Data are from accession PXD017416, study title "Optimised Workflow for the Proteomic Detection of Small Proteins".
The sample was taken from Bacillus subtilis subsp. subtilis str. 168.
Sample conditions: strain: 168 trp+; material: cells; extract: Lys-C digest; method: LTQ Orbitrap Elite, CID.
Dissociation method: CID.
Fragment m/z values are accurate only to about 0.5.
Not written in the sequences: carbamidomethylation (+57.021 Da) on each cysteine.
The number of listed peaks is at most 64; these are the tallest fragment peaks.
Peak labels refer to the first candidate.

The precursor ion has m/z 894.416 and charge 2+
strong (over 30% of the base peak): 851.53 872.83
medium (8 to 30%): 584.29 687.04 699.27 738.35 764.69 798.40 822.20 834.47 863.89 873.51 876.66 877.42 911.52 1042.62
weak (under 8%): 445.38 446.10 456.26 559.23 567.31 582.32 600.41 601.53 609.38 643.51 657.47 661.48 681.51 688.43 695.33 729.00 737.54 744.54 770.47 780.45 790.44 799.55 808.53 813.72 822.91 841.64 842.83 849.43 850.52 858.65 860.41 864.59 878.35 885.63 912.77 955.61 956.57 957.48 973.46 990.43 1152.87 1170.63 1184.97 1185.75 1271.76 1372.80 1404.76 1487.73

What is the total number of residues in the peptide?
16 residues.

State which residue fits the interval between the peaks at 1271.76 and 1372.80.
Gap 101.04: threonine (T), residue mass 101.05.

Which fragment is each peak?
877.42 → b8+
699.27 → y6+
798.40 → y7+
1042.62 → y9+
911.52 → y8+
584.29 → y5+
687.04 → y12++
1271.76 → y11+
1170.63 → y10+
990.43 → b9+
860.41 → b8-NH3+
799.55 → y7+ M+1
1372.80 → y12+
567.31 → y5-NH3+
973.46 → b9-NH3+
780.45 → y7-H2O+
600.41 → b6-H2O+
456.26 → y4+
878.35 → b8+ M+1
849.43 → a8+

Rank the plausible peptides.
1. [Carbamyl]-TGVDTTQMIVDQDGHK - 0.85
2. none of these - 0.15

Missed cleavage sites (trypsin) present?
It has none.

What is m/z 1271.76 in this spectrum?
Peak m/z 1271.76 -> y11+: the last 11 residues (TQMIVDQDGHK), charge 1+.